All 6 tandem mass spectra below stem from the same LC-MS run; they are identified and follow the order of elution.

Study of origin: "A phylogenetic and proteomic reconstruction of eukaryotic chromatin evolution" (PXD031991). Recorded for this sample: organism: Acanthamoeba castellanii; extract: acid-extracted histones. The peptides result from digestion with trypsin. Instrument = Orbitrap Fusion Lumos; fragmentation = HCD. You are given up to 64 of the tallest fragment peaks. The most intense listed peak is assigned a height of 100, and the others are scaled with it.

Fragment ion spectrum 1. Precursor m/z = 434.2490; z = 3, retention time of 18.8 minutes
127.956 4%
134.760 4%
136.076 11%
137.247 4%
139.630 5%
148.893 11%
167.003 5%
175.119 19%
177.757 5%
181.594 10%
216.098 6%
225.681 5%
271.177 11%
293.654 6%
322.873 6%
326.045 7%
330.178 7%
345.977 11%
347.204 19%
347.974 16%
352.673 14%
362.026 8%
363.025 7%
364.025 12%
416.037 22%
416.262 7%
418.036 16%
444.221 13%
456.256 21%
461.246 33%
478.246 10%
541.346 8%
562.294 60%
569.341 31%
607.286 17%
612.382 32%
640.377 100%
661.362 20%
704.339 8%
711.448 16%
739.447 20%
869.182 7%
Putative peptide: K(+56.03)RDLAVTNTAR
ID confidence: highly likely
Close rivals: n/a
Modifications: propionylation on K1
Precursor error: -0.6 ppm
Source protein: Large ribosomal subunit protein uL6 (rpl6p, A0A060HGG4)
Position in protein: 67-77
Precursor neutral mass: 1299.725 Da
Order not shown by the fragments: K1-D3, T9-A10
Assigned peaks: y1 175.119, int TN 216.098, y3-NH3 330.178, y3 347.204, y4-NH3 444.221, b3 456.256, y4 461.246, a4 541.346, y5 562.294, b4 569.341, a5 612.382, b5 640.377, y6 661.362, a6 711.448, b6 739.447

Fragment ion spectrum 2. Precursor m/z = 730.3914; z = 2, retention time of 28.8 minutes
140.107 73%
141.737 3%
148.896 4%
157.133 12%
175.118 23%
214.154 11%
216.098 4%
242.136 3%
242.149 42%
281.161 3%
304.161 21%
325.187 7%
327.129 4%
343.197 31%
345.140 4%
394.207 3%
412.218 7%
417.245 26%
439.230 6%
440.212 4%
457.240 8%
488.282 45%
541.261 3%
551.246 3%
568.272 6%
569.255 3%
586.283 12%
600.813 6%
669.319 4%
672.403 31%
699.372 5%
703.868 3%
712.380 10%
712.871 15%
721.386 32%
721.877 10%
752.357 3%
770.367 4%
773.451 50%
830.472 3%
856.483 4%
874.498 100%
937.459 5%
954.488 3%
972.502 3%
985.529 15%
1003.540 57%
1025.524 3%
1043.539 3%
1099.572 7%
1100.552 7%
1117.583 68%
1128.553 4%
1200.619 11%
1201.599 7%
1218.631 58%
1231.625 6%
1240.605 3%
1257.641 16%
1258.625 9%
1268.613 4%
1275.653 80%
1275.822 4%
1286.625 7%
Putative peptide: K(+56.03)GTNETTK(+56.03)AIER
ID confidence: highly likely
Close rivals: n/a
Modifications: propionylation on K1 and propionylation on K8
Precursor error: +0.3 ppm
Source protein: Large ribosomal subunit protein eL8 (rpl7ae, A0A060HL12)
Position in protein: 34-45
Precursor neutral mass: 1458.768 Da
Order not shown by the fragments: none
Assigned peaks: a1 157.133, y1 175.118, a2 214.154, int TN 216.098, b2 242.149, y2 304.161, b3-H2O 325.187, int TNE-H2O 327.129, b3 343.197, int TNE 345.140, y3 417.245, b4-H2O 439.230, b4-NH3 440.212, b4 457.240, y4 488.282, b5-H2O 568.272, b5-NH3 569.255, b5 586.283, y10-H2O²⁺ 600.813, b6-H2O 669.319, y5 672.403, parent-H2O²⁺ 721.386, parent-NH3²⁺ 721.877, b7-H2O 770.367, y6 773.451, y7-H2O 856.483, y7 874.498, b8-H2O 954.488, b8 972.502, y8-H2O 985.529, y8 1003.540, b9-H2O 1025.524, b9 1043.539, y9-H2O 1099.572, y9-NH3 1100.552, y9 1117.583, y10-H2O 1200.619, y10-NH3 1201.599, y10 1218.631, y11-H2O 1257.641, y11-NH3 1258.625, y11 1275.653

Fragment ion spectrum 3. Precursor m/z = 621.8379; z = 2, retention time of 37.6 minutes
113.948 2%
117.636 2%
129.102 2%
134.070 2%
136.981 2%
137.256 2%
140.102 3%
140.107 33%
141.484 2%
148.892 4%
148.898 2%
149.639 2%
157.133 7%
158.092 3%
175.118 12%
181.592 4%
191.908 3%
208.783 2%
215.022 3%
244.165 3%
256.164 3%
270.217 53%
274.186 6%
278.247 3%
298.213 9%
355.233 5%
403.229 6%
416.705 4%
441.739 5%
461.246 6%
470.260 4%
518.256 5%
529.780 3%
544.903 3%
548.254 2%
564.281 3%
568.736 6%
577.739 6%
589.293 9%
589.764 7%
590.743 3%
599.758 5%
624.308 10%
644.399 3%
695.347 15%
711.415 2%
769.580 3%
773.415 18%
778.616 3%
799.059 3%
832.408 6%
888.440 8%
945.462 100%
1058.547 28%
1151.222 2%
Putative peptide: K(+56.03)LGDK(+56.03)ADEVR
ID confidence: highly likely
Close rivals: n/a
Modifications: propionylation on K1 and propionylation on K5
Precursor error: -0.3 ppm
Source protein: Peptidyl-prolyl cis-trans isomerase (NVIE_012080, A0A060HPH9)
Position in protein: 89-98
Precursor neutral mass: 1241.661 Da
Order not shown by the fragments: none
Assigned peaks: a1 157.133, y1-NH3 158.092, y1 175.118, int K(+56.03)A 256.164, a2 270.217, y2 274.186, b2 298.213, b3 355.233, y3 403.229, b4 470.260, y4 518.256, y9²⁺ 529.780, y5 589.293, y6 773.415, y7 888.440, y8 945.462, y9 1058.547

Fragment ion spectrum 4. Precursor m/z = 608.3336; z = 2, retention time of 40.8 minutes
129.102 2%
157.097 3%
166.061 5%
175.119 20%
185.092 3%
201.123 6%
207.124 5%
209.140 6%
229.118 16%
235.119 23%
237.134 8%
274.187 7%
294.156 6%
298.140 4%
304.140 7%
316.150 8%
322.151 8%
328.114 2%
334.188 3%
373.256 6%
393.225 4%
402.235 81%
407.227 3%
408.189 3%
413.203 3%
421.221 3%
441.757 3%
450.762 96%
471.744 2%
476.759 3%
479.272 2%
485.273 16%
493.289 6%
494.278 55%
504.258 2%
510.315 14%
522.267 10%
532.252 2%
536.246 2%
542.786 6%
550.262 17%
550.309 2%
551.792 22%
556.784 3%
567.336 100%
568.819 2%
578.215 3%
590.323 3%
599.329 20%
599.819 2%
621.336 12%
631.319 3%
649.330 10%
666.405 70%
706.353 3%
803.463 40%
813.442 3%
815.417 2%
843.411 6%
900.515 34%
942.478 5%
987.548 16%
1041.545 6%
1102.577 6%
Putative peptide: LDSPHVGHVVR
ID confidence: almost certain
Close rivals: n/a
Modifications: none
Precursor error: +0.5 ppm
Source protein: Uncharacterized protein (NVIE_010650, A0A060HNZ6)
Position in protein: 14-24
Precursor neutral mass: 1214.653 Da
Order not shown by the fragments: none
Assigned peaks: int VG-CO 129.102, int VG 157.097, y1 175.119, int SP 185.092, a2 201.123, int PH-CO 207.124, int HV-CO 209.140, b2 229.118, int PH 235.119, int HV 237.134, y2 274.187, int HVG 294.156, b3-H2O 298.140, int SPH-H2O 304.140, b3 316.150, int SPH 322.151, int PHV 334.188, y3 373.256, int VGHV 393.225, y7²⁺ 402.235, b4 413.203, int SPHV 421.221, y8²⁺ 450.762, b9²⁺ 471.744, y9-H2O²⁺ 485.273, y4-NH3 493.289, y9²⁺ 494.278, y4 510.315, a5 522.267, b5-H2O 532.252, y10-H2O²⁺ 542.786, b5 550.262, y5-NH3 550.309, y10²⁺ 551.792, y5 567.336, parent-H2O²⁺ 599.329, parent-NH3²⁺ 599.819, a6 621.336, b6-H2O 631.319, b6 649.330, y6 666.405, b7 706.353, y7 803.463, a8 815.417, b8 843.411, y8 900.515, b9 942.478, y9 987.548, b10 1041.545, y10 1102.577

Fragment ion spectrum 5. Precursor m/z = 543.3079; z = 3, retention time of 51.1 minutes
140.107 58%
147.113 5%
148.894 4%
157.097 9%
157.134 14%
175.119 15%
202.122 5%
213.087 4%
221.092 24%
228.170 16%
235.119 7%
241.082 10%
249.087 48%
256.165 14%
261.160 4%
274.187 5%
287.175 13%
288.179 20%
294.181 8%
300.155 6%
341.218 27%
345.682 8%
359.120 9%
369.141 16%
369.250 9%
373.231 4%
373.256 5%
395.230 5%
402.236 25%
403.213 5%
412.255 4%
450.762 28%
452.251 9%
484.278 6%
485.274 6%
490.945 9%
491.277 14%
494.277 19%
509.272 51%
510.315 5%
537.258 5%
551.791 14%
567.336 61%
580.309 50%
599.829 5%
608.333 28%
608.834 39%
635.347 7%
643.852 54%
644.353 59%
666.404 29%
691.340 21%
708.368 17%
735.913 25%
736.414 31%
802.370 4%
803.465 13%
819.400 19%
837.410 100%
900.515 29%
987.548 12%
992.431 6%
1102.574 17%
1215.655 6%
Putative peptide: GVK(+56.03)ALDSPHVGHVVR picked at isotope +1
ID confidence: highly likely
Close rivals: n/a
Modifications: propionylation on K3
Source protein: Uncharacterized protein (NVIE_010650, A0A060HNZ6)
Position in protein: 10-24
Precursor neutral mass: 1626.902 Da (M+1 peak)
Order not shown by the fragments: G1-V2
Assigned peaks: b2 157.097, y1 175.119, y2 274.187, int ALD 300.155, b3 341.218, int K(+56.03)AL 369.250, y3 373.256, b4-NH3 395.230, y7²⁺ 402.236, b4 412.255, y8²⁺ 450.762, int K(+56.03)ALD 484.278, y9-H2O²⁺ 485.274, y13³⁺ 490.945, y13³⁺ 13C 491.277, y9²⁺ 494.277, y4 510.315, y10²⁺ 551.791, y5 567.336, y11²⁺ 608.333, y11²⁺ 13C 608.834, y12²⁺ 643.852, y12²⁺ 13C 644.353, y6 666.404, y13²⁺ 735.913, y13²⁺ 13C 736.414, y7 803.465, y8 900.515, y9 987.548, y10 1102.574, y11 1215.655

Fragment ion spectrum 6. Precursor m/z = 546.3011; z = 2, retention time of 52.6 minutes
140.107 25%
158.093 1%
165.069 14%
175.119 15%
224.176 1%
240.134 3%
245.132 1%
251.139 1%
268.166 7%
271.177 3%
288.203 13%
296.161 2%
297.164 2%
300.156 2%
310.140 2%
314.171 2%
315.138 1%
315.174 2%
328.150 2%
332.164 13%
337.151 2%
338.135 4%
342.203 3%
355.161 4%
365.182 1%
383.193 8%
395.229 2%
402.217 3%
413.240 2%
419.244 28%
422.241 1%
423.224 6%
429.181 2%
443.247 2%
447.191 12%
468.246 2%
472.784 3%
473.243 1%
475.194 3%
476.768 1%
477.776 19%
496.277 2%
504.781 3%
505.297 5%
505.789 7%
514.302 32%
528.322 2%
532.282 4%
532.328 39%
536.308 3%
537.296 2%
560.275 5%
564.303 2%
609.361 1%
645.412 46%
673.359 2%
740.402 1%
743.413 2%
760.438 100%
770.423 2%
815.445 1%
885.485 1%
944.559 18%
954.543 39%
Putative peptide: M(+15.99)K(+56.03)DILMLR
ID confidence: highly likely
Close rivals: n/a
Modifications: oxidation on M1 and propionylation on K2
Precursor error: -0.2 ppm
Source protein: Small ribosomal subunit protein eS28 (rps28e, A0A060HNZ5)
Position in protein: 55-62
Precursor neutral mass: 1090.588 Da
Order not shown by the fragments: none
Assigned peaks: y1-NH3 158.093, y1 175.119, int LM 245.132, b2-CH4SO 268.166, y2-NH3 271.177, y2 288.203, int K(+56.03)D 300.156, b2-NH3 315.138, b2 332.164, int DIL 342.203, b3-CH4SO 383.193, y3-NH3 402.217, int K(+56.03)DI 413.240, y3 419.244, b3-H2O 429.181, b3 447.191, y7²⁺ 472.784, int DILM 473.243, b4-CH4SO 496.277, parent-CH4SO²⁺ 514.302, a4 532.282, y4 532.328, parent-H2O²⁺ 537.296, b4 560.275, b5-CH4SO 609.361, y5 645.412, b5 673.359, b6-CH4SO 740.402, y6-NH3 743.413, y6 760.438, y7 944.559